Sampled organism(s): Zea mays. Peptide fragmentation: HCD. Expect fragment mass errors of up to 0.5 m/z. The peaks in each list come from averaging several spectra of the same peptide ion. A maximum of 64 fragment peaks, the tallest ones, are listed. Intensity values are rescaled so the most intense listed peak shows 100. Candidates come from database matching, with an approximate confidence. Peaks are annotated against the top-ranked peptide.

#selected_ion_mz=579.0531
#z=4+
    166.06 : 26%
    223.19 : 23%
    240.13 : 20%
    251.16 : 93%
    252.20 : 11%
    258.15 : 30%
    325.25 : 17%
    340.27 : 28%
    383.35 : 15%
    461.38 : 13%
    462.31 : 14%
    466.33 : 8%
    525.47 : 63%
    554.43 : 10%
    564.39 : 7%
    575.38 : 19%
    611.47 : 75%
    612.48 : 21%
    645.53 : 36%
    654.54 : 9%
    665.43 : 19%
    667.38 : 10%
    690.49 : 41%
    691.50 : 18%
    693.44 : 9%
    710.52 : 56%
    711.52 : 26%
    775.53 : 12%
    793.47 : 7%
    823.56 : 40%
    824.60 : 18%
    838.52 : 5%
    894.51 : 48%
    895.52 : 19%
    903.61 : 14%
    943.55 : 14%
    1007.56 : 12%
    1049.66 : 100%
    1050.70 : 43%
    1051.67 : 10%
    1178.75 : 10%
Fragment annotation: 383.35 [y(3) +VHK], 611.47 [y(5) +DL], 710.52 [y(6) +V], 823.56 [y(7) +L], 1049.66 [y(9) +PE], 525.47 [y(9)^2], 1178.75 [y(10) +E], 251.16 [b(2) +LH], 461.38 [b(4) +PI], 575.38 [b(5) +N], 690.49 [b(6) +D], 894.51 [b(8) +M[+15.9949]G], 1007.56 [b(9) +I], 693.44 [y(6)-NH3], 793.47 [b(14)-H2O^2], 223.19 [a(2)], 612.48 [y(5) isotope], 691.50 [b(6) isotope], 711.52 [y(6) isotope], 824.60 [y(7) isotope], 895.52 [b(8) isotope], 1050.70 [y(9) isotope]
Proposed peptide: LHPINDM[+15.9949]GIQEPELVDLVHK
Confidence in the match: 99%
Mods: oxidation on M7; Formula: C102H165N27O32S; Bonds covered: 12 of 19; Order taken from the database: L1-H2, P3-I4, M7-G8, P12-E13, D16-L17, V18-K20